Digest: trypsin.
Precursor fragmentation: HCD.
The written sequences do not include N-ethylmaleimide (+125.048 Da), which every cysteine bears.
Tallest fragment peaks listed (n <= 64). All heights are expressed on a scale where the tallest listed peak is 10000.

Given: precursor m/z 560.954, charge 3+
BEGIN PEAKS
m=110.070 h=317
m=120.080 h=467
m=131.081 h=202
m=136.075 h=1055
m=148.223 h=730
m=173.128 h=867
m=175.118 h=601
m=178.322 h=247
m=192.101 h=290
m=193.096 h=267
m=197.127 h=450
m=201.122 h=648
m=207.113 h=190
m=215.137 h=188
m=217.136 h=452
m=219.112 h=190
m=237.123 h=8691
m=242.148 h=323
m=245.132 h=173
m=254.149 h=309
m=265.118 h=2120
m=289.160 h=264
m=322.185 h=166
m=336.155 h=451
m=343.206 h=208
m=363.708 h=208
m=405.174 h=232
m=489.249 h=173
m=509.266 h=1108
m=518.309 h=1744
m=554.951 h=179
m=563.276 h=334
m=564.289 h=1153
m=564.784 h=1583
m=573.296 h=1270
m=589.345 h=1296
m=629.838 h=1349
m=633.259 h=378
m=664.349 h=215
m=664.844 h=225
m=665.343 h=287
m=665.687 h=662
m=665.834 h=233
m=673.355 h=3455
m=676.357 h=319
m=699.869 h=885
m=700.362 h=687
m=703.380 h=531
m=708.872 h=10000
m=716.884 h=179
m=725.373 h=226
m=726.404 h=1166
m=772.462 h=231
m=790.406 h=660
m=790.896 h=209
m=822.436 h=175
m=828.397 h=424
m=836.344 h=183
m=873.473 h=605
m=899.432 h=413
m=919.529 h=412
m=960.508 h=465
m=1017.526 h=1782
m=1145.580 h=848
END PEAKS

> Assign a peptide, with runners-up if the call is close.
{"TYASIQGSFHAPVFR": "almost certain"}

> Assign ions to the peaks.
110.070 = Imm-H, 120.080 = Imm-F, 136.075 = Imm-Y, 173.128 = int. SI-CO, 175.118 = y1, 197.127 = int. PV, 201.122 = int. SI, 237.123 = a2, 242.148 = int. IQ, 265.118 = b2, 322.185 = y2, 336.155 = b3, 363.708 = y6++, 405.174 = b4-H2O, 509.266 = y9++, 518.309 = y4, 554.951 = parent-H2O+++, 564.289 = y10-H2O++, 564.784 = y10-NH3++, 573.296 = y10++, 589.345 = y5, 629.838 = y11++, 664.349 = y12-H2O++, 664.844 = y12-NH3++, 665.343 = y12-NH3++ M+1, 673.355 = y12++, 699.869 = y13-H2O++, 700.362 = y13-NH3++, 708.872 = y13++, 726.404 = y6, 790.406 = y14++, 873.473 = y7, 960.508 = y8, 1017.526 = y9, 1145.580 = y10

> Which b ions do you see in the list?
b2 and b3.

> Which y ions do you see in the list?
y1, y2, y4, y5, y6, y7, y8, y9, y10, y11, y12, y13 and y14.